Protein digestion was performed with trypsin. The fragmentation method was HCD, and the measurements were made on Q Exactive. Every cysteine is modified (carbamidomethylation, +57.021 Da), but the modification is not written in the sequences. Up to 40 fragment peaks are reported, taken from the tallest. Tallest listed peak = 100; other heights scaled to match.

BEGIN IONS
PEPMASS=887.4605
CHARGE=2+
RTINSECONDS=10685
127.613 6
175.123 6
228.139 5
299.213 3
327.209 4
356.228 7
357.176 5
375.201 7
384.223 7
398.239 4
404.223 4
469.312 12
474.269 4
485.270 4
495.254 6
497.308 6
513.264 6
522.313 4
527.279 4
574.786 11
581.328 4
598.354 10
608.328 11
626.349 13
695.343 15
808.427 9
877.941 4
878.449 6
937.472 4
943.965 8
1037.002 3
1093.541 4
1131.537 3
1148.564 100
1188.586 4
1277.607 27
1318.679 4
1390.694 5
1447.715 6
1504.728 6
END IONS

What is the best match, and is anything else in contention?
LGVGGLEPNELSGFQTR
Assignment confidence: 99%

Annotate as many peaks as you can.
1148.56	y10
1277.61	y11
695.34	y6
626.35	b7
469.31	a6
574.79	y10++
598.35	a7
808.43	y7
356.23	a5
384.22	b5
1447.72	y13
1504.73	y14
878.45	precursor-H2O++
497.31	b6
357.18	int. NEL
1390.69	y12
937.47	y8
404.22	y3
1131.54	y10-NH3